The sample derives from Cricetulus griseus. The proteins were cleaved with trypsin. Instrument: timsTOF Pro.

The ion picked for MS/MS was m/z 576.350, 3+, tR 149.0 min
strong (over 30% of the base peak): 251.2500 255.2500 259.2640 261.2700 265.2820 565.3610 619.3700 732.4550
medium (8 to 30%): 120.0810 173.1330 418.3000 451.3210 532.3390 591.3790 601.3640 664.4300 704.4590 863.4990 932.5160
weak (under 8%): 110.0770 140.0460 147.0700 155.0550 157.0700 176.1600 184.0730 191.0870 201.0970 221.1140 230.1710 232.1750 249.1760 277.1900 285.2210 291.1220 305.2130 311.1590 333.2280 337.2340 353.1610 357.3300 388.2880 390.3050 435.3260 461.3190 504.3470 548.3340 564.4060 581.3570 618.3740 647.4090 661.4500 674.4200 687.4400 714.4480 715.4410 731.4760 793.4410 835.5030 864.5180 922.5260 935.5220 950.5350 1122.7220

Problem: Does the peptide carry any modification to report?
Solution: Yes, report a TMTpro tag on the N-terminus and a TMTpro tag on K10.

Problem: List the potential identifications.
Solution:
#1 [+304.2071]-LNSLMSLVNK[+304.2071] - 0.99

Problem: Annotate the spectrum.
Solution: {"cleaved tag": 305.2130, "a1": 390.3050, "b1": 418.3000, "y1": 451.3210, "a2": 504.3470, "b2": 532.3390, "y2-NH3": 548.3340, "y2": 565.3610, "a3": 591.3790, "b3-H2O": 601.3640, "b3": 619.3700, "y3-NH3": 647.4090, "y3": 664.4300, "a4": 704.4590, "b4-H2O": 714.4480, "b4-NH3": 715.4410, "b4": 732.4550, "a5": 835.5030, "b5": 863.4990, "b6-H2O": 932.5160, "b6": 950.5350}

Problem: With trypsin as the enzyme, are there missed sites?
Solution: None.

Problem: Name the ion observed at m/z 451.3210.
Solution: The signal at m/z 451.3210 is annotated y1: the last residue (K), charge 1+.

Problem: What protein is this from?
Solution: 26S proteasome non-ATPase regulatory subunit 12 (Psmd12, G3HCS4), residues 432 to 441.

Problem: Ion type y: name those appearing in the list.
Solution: y1, y2 and y3.